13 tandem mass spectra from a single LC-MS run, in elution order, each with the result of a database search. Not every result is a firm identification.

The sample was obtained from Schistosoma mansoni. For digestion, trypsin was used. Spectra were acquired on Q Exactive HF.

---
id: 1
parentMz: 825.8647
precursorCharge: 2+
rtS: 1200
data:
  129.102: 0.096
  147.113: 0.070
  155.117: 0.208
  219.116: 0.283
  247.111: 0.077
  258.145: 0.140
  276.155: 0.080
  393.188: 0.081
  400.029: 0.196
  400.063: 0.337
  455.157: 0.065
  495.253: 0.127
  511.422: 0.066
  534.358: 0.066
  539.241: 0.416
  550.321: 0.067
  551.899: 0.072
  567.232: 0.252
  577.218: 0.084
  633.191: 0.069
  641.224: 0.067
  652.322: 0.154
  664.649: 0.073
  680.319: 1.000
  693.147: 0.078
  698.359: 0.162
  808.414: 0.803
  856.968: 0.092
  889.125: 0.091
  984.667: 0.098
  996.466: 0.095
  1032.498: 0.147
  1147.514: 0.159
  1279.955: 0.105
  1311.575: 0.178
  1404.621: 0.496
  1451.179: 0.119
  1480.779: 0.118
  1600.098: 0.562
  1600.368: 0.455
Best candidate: M[+15.9949]VADADKYKAEDEK + a sodium ion in place of a proton (+21.982 Da) (site open) (40%)
Measured neutral mass: 1649.715 Da
Assigned peaks:
- 129.102: y1-H2O
- 147.113: y1
- 219.116: a2
- 247.111: b2
- 258.145: y2-H2O
- 276.155: y2
- 1032.498: y8
- 1147.514: y9
- 1311.575: b12-CH4SO
- 1404.621: y12

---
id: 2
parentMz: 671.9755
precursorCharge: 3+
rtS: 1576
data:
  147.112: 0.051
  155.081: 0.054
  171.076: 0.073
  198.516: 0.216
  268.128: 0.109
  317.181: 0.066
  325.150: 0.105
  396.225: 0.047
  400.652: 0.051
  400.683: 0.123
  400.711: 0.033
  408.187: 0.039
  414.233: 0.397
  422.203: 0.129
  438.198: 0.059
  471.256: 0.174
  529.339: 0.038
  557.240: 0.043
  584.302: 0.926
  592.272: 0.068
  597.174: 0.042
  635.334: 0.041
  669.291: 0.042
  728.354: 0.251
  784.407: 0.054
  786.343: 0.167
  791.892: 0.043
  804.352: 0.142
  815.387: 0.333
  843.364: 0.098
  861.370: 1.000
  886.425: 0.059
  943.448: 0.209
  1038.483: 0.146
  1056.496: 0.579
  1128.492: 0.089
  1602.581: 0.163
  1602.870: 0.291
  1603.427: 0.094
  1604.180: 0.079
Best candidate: GPP[+15.9949]GPP[+15.9949]GPDGPP[+15.9949]GASGSP[+15.9949]GPP[+15.9949]GK (70%) or GP[+15.9949]PGPP[+15.9949]GPDGPP[+15.9949]GASGSP[+15.9949]GPP[+15.9949]GK (5%)
Localization is not certain.
Measured neutral mass: 2012.905 Da
Assigned peaks under the best match:
- 147.112: y1
- 155.081: b2
- 171.076: internal P[+15.9949]G
- 268.128: b3
- 317.181: y3
- 325.150: b4
- 396.225: y4-H2O
- 414.233: y4
- 422.203: b5
- 438.198: internal P[+15.9949]GPP[+15.9949]G
- 471.256: y5
- 584.302: y6
- 592.272: b7
- 728.354: y8
- 786.343: b9-H2O
- 804.352: b9
- 815.387: y9
- 843.364: b10-H2O
- 861.370: b10
- 886.425: y10
- 943.448: y11
- 1038.483: y12-H2O
- 1056.496: y12
- 1128.492: b13

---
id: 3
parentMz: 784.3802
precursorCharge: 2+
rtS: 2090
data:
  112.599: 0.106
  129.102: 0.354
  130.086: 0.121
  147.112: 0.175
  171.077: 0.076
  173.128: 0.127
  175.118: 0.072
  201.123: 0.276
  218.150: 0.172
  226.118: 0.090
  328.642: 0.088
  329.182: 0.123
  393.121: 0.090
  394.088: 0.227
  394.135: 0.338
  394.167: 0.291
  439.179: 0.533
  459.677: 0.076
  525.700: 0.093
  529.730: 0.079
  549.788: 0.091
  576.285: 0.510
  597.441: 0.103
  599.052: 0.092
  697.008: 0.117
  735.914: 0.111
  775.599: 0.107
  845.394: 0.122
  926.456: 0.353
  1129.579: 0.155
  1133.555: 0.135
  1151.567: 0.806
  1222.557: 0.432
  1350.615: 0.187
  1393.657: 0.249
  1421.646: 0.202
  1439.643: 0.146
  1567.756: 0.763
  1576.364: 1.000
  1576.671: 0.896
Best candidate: LSTDPQSGLTAEQAK plus a sodium ion in place of a proton (+21.982 Da), site not determined (40%)
Measured neutral mass: 1566.746 Da
Assigned peaks:
- 129.102: y1-H2O
- 130.086: y1-NH3
- 147.112: y1
- 173.128: a2
- 201.123: b2
- 218.150: y2
- 329.182: y3-NH3
- 576.285: y11^2
- 926.456: y9
- 1133.555: y11-H2O
- 1151.567: y11
- 1222.557: b12
- 1350.615: b13
- 1393.657: a14
- 1421.646: b14
- 1567.756: p

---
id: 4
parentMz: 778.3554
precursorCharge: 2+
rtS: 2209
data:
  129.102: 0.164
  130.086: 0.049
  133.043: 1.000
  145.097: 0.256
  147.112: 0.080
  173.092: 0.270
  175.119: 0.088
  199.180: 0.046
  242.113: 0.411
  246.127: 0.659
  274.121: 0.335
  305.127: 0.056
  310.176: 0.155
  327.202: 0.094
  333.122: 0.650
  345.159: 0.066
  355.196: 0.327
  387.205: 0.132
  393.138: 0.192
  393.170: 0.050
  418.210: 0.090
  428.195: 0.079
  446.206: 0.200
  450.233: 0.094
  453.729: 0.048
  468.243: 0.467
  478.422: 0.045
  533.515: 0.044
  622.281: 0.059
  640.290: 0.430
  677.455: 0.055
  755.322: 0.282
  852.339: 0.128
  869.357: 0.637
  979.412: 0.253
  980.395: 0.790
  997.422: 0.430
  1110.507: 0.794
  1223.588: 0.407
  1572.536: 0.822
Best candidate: TAC[+57.0215]LIQNN[+0.9840]GDGTYK (99%)
Modifications: carbamidomethylation on C3 and deamidation on N8; Molecular formula: C64H102N18O25S; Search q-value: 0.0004; Measured neutral mass: 1554.696 Da
Assigned peaks:
- 129.102: y1-H2O
- 130.086: y1-NH3
- 133.043: Imm-C(cam)
- 145.097: a2
- 147.112: y1
- 173.092: b2
- 246.127: internal C[+57.0215]L-CO
- 274.121: internal C[+57.0215]L
- 305.127: a3
- 310.176: y2
- 333.122: b3
- 345.159: internal AC[+57.0215]L
- 387.205: internal C[+57.0215]LI
- 418.210: a4
- 428.195: b4-H2O
- 446.206: b4
- 450.233: y4-H2O
- 468.243: y4
- 622.281: y6-H2O
- 640.290: y6
- 755.322: y7
- 852.339: y8-NH3
- 869.357: y8
- 979.412: y9-H2O
- 980.395: y9-NH3
- 997.422: y9
- 1110.507: y10
- 1223.588: y11

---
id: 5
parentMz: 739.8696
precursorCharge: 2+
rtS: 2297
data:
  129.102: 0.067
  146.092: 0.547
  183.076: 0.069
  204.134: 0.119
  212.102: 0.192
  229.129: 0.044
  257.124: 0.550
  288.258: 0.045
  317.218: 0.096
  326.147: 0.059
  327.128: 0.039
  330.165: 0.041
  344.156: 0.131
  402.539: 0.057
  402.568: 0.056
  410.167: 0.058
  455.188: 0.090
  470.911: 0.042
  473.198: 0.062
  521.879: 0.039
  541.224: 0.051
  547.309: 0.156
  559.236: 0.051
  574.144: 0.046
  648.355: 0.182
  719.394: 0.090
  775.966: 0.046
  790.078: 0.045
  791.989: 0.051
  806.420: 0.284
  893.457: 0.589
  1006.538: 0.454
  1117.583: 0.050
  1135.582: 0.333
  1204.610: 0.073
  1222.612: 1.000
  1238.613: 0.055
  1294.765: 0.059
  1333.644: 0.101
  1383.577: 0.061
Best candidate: [+57.0215]-AQSELSSATTELGK (65%)
Measured neutral mass: 1477.725 Da
Assigned peaks:
- 129.102: y1-H2O
- 204.134: y2
- 229.129: a2
- 257.124: b2
- 317.218: y3
- 326.147: b3-H2O
- 327.128: b3-NH3
- 330.165: internal SEL
- 344.156: b3
- 455.188: b4-H2O
- 473.198: b4
- 547.309: y5
- 648.355: y6
- 719.394: y7
- 806.420: y8
- 893.457: y9
- 1006.538: y10
- 1135.582: y11
- 1204.610: y12-H2O
- 1222.612: y12
- 1333.644: y13-NH3

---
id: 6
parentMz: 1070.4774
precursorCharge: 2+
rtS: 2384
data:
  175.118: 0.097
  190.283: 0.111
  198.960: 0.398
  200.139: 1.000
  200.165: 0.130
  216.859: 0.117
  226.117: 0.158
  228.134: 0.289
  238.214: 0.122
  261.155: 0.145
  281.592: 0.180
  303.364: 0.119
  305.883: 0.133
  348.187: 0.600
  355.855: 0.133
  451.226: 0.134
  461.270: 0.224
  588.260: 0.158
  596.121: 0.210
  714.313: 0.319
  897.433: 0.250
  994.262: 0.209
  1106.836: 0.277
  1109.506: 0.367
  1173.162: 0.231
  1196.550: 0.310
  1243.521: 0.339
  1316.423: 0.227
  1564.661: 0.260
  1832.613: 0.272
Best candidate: [+57.0215]-GLYGEHTESPDGTYDISNK (65%)
Measured neutral mass: 2138.940 Da
Assigned peaks:
- 200.139: a2
- 228.134: b2
- 261.155: y2
- 348.187: y3
- 461.270: y4
- 714.313: b6
- 897.433: y8
- 1109.506: y10
- 1196.550: y11
- 1243.521: b11
- 1564.661: b14

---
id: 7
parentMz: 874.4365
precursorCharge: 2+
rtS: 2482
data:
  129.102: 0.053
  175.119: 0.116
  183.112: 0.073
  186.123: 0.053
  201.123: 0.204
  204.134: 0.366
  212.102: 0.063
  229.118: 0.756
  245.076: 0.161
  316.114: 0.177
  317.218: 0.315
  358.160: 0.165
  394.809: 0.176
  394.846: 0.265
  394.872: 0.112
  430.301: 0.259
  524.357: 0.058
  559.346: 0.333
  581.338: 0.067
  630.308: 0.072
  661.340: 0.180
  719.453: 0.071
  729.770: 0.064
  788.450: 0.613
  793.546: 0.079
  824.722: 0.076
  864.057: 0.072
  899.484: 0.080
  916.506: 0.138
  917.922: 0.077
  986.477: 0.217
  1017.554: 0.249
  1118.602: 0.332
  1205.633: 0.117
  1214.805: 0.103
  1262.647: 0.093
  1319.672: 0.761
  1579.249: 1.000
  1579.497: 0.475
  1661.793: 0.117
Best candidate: none found
Measured neutral mass: 1746.858 Da

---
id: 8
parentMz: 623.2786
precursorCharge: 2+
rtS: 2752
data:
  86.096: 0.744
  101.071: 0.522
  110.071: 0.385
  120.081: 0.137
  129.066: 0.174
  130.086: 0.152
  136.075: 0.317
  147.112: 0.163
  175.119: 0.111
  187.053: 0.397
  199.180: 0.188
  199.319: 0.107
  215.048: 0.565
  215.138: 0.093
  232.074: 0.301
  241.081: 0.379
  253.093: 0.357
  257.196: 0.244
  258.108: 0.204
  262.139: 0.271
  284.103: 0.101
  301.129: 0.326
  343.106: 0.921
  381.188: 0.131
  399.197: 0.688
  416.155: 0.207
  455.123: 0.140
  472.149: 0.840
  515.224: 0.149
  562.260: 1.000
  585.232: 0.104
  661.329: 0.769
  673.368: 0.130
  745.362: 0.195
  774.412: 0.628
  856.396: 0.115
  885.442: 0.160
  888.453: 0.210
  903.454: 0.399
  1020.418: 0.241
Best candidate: C[+39.9949]AQELVYHDK (75%)
Measured neutral mass: 1244.543 Da
Assigned peaks:
- 86.096: Imm-L/I
- 101.071: Imm-Q
- 110.071: Imm-H
- 130.086: y1-NH3
- 136.075: Imm-Y
- 147.112: y1
- 187.053: a2
- 215.048: b2
- 253.093: internal HD
- 258.108: internal QE
- 262.139: y2
- 301.129: internal YH
- 343.106: b3
- 381.188: y3-H2O
- 399.197: y3
- 416.155: internal YHD
- 455.123: b4-NH3
- 472.149: b4
- 515.224: internal VYHD
- 562.260: y4
- 585.232: b5
- 661.329: y5
- 774.412: y6
- 885.442: y7-H2O
- 903.454: y7

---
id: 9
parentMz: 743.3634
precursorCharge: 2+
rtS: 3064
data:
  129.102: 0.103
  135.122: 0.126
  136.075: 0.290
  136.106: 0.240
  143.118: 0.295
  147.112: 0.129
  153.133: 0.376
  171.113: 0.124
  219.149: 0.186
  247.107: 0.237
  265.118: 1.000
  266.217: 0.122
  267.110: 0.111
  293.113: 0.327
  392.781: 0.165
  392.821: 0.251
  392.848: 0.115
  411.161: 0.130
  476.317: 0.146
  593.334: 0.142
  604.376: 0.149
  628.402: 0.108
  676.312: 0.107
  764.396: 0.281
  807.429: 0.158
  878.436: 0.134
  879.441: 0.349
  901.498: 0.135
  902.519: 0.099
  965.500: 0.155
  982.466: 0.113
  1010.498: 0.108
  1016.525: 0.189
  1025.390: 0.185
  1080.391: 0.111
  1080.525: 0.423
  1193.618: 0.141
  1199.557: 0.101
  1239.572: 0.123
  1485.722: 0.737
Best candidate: EYLN[+0.9840]GTDVTM[+15.9949]VVK (90%)
Modifications: deamidation on N4 and oxidation on M10; Molecular formula: C64H104N14O24S; Source protein: LLGL domain-containing protein (A0A5K4FD99); Measured neutral mass: 1484.712 Da
Assigned peaks:
- 129.102: y1-H2O
- 136.075: Imm-Y
- 147.112: y1
- 265.118: a2
- 293.113: b2
- 593.334: y5
- 628.402: y6-CH4SO
- 807.429: y7
- 901.498: y9-CH4SO
- 965.500: y9
- 1016.525: y10-CH4SO
- 1080.525: y10
- 1193.618: y11
- 1485.722: p

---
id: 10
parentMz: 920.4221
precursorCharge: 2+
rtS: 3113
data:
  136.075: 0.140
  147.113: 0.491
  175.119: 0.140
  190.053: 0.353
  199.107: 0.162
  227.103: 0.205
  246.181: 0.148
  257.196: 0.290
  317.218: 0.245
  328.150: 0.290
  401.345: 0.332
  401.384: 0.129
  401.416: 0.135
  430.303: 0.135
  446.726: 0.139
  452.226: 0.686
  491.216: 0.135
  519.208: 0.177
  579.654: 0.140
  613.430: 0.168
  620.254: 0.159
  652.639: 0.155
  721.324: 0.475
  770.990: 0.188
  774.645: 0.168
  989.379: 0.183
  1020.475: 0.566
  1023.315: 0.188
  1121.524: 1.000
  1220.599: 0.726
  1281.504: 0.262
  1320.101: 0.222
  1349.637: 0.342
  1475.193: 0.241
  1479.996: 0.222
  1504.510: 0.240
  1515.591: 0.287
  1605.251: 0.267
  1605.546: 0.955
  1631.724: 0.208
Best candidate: TPEYEVTGLEPGN[+0.9840]NYR (98%)
Modifications: deamidation on N13; Molecular formula: C80H118N20O30; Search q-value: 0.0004; Measured neutral mass: 1838.830 Da
Assigned peaks:
- 136.075: Imm-Y
- 175.119: y1
- 199.107: b2
- 227.103: internal PE
- 328.150: b3
- 452.226: y3
- 491.216: b4
- 519.208: internal PEYE
- 620.254: b5
- 721.324: y6
- 1020.475: y9
- 1121.524: y10
- 1220.599: y11
- 1349.637: y12

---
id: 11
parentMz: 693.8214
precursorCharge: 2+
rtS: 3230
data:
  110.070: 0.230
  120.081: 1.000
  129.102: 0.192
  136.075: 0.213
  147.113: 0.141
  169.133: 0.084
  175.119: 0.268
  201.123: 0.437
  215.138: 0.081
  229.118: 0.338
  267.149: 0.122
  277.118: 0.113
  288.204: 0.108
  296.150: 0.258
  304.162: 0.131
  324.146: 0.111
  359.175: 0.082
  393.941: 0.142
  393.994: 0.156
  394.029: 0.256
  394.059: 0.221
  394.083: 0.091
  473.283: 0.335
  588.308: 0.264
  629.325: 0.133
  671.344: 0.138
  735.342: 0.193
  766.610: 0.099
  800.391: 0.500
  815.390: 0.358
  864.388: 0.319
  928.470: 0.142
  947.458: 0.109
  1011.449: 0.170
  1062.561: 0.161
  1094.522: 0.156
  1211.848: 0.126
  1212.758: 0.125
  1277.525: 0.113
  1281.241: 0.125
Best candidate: EVFFEM[+15.9949]N[+0.9840]GQLR (99%)
Modifications: oxidation on M6 and deamidation on N7; Molecular formula: C61H91N15O20S; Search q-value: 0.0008; Measured neutral mass: 1385.628 Da
Assigned peaks:
- 120.081: Imm-F
- 175.119: y1
- 201.123: a2
- 229.118: b2
- 277.118: internal FE
- 288.204: y2
- 473.283: y4
- 588.308: y5
- 671.344: y6-CH4SO
- 735.342: y6
- 800.391: y7-CH4SO
- 864.388: y7
- 947.458: y8-CH4SO
- 1011.449: y8
- 1094.522: y9-CH4SO

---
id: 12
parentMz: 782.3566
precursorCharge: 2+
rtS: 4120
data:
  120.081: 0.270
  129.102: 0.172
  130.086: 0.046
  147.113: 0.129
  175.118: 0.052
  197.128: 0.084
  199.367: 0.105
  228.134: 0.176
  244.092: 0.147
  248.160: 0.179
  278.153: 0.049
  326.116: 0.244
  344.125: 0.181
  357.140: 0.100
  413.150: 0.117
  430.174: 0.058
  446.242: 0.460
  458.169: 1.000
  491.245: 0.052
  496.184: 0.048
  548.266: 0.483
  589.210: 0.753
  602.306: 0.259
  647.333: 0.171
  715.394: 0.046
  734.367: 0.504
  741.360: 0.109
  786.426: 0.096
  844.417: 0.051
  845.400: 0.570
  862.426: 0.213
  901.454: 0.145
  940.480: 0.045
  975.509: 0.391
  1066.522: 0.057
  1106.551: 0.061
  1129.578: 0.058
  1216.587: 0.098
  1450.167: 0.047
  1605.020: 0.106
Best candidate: C[+39.9949]SLNMLQSVGNETK (70%)
Measured neutral mass: 1562.699 Da
Assigned peaks:
- 129.102: y1-H2O
- 130.086: y1-NH3
- 147.113: y1
- 228.134: internal LN
- 244.092: internal NE
- 248.160: y2
- 326.116: b3-H2O
- 344.125: b3
- 430.174: a4
- 458.169: b4
- 491.245: y4
- 548.266: y5
- 589.210: b5
- 647.333: y6
- 734.367: y7
- 844.417: y8-H2O
- 845.400: y8-NH3
- 862.426: y8
- 975.509: y9
- 1106.551: y10

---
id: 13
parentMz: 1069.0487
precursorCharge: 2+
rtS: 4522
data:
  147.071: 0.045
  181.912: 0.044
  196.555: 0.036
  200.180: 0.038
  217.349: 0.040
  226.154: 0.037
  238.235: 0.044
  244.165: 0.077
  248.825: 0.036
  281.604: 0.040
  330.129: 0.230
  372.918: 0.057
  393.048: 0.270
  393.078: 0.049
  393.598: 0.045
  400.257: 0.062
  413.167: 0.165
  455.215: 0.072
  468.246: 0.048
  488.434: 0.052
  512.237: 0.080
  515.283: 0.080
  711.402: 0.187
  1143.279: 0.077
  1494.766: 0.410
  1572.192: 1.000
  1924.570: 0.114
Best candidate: DDVITVPLEDDLTPVN[+0.9840]GVPK (90%)
Modifications: deamidation on N16; Molecular formula: C94H153N21O35; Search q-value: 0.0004; Source protein: NADH dehydrogenase [ubiquinone] iron-sulfur protein 4, mitochondrial (A0A3Q0KCV2); Measured neutral mass: 2136.083 Da
Assigned peaks:
- 226.154: y2-H2O
- 244.165: y2
- 330.129: b3
- 400.257: y4
- 455.215: internal PLED
- 468.246: internal PVN[+0.9840]GV
- 515.283: y5
- 711.402: y7
- 1494.766: y14